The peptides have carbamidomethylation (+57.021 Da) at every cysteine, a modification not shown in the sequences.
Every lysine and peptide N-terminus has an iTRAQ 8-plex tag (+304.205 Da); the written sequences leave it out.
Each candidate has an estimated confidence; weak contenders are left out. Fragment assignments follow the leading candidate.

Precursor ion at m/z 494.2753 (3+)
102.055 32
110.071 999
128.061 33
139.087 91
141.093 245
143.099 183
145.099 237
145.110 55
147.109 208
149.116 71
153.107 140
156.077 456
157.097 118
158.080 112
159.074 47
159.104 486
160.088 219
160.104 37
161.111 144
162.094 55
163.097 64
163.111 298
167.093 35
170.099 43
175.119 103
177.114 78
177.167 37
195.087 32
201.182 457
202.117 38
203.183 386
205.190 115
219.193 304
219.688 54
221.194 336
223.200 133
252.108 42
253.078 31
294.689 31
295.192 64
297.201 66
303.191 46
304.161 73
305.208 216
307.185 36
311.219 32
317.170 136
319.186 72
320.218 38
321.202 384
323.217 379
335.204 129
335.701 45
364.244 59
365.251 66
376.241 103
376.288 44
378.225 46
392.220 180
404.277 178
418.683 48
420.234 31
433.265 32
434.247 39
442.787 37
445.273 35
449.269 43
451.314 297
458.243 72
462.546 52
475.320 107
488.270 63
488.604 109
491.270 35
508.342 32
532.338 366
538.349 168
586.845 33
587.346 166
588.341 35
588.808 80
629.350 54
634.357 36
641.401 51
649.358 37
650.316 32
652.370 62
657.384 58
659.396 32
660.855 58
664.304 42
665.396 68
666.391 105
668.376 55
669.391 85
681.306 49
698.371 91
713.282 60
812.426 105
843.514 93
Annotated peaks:
m/z 451.314: y1+
m/z 538.349: y2+
m/z 698.371: y3+
m/z 812.426: y4+
m/z 404.277: b1+
m/z 475.320: b2+
m/z 532.338: b3+
m/z 669.391: b4+
m/z 335.204: b4++
m/z 392.220: b5++
m/z 376.288: a1+
m/z 641.401: a4+
m/z 488.270: precursor-H2O+++
m/z 488.604: precursor-NH3+++
m/z 110.071: Imm-H
Matches:
#1 VAGHNCSK, 0.99
Mods: only the fixed ones
Chemical formula: C48[13C]14H105N19[15N]2O18S
Error: -2.5 ppm
Explained intensity: 25%
Bonds covered: 7 of 7
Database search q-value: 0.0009
Measured neutral mass: 1479.804 Da

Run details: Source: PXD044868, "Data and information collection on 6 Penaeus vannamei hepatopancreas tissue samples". In terms of species, the sample is from Penaeus vannamei. The sample: material: hepatopancreas; treatment: white spot syndrome virus infection; time: 12 h post infection. Protease used: trypsin. The instrument in this experiment was Q Exactive HF.